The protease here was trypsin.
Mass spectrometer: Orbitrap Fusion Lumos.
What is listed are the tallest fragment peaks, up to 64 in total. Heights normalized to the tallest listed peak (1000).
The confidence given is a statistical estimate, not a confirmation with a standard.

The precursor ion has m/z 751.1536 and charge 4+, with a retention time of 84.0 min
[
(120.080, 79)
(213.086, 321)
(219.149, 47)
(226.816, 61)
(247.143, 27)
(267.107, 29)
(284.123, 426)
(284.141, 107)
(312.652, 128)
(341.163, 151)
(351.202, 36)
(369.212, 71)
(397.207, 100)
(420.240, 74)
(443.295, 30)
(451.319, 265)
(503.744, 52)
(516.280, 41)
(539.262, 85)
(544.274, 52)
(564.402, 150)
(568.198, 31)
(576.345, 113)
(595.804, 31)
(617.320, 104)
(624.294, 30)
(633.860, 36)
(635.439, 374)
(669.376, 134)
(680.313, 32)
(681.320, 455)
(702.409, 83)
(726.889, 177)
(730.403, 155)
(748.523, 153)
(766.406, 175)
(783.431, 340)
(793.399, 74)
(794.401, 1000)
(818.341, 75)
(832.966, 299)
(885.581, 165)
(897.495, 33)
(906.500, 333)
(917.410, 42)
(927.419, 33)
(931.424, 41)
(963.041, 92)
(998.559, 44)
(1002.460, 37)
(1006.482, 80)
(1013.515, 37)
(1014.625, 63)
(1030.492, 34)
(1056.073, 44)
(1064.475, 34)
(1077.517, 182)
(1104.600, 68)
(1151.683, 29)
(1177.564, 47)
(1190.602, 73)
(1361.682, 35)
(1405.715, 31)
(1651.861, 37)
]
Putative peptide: [+304.2071]-DM[+15.9949]GGLPDALFVIDADHEHIAIK[+304.2071]
Estimated probability: 99%
Modifications: a TMTpro tag on the N-terminus, oxidation on M2 and a TMTpro tag on K22; Mass error: -0.8 ppm; Intensity explained: 82%; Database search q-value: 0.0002; Precursor neutral mass: 3000.585 Da
Peak labels:
[
(120.080, 79) <Imm-F>
(213.086, 321) <internal PD>
(219.149, 47) <internal FV-CO>
(226.816, 61) <?>
(247.143, 27) <internal FV>
(267.107, 29) <internal HE>
(284.123, 426) <internal PDA>
(284.141, 107) <?>
(312.652, 128) <?>
(341.163, 151) <?>
(351.202, 36) <?>
(369.212, 71) <?>
(397.207, 100) <internal LPDA>
(420.240, 74) <b1>
(443.295, 30) <y5²⁺>
(451.319, 265) <y1>
(503.744, 52) <?>
(516.280, 41) <?>
(539.262, 85) <?>
(544.274, 52) <internal PDALF>
(564.402, 150) <y2>
(568.198, 31) <?>
(576.345, 113) <y7²⁺>
(595.804, 31) <?>
(617.320, 104) <b4-CH4SO>
(624.294, 30) <b3>
(633.860, 36) <y8²⁺>
(635.439, 374) <y3>
(669.376, 134) <y9²⁺>
(680.313, 32) <?>
(681.320, 455) <b4>
(702.409, 83) <?>
(726.889, 177) <y10²⁺>
(730.403, 155) <b5-CH4SO>
(748.523, 153) <y4>
(766.406, 175) <a5>
(783.431, 340) <y11²⁺>
(793.399, 74) <?>
(794.401, 1000) <b5>
(818.341, 75) <?>
(832.966, 299) <y12²⁺>
(885.581, 165) <y5>
(897.495, 33) <y13-H2O²⁺>
(906.500, 333) <y13²⁺>
(917.410, 42) <?>
(927.419, 33) <?>
(931.424, 41) <?>
(963.041, 92) <y14²⁺>
(998.559, 44) <y15²⁺>
(1002.460, 37) <?>
(1006.482, 80) <b7>
(1013.515, 37) <b8-CH4SO>
(1014.625, 63) <y6>
(1030.492, 34) <?>
(1056.073, 44) <y16²⁺>
(1064.475, 34) <?>
(1077.517, 182) <b8>
(1104.600, 68) <y17²⁺>
(1151.683, 29) <y7>
(1177.564, 47) <?>
(1190.602, 73) <b9>
(1361.682, 35) <?>
(1405.715, 31) <?>
(1651.861, 37) <?>
]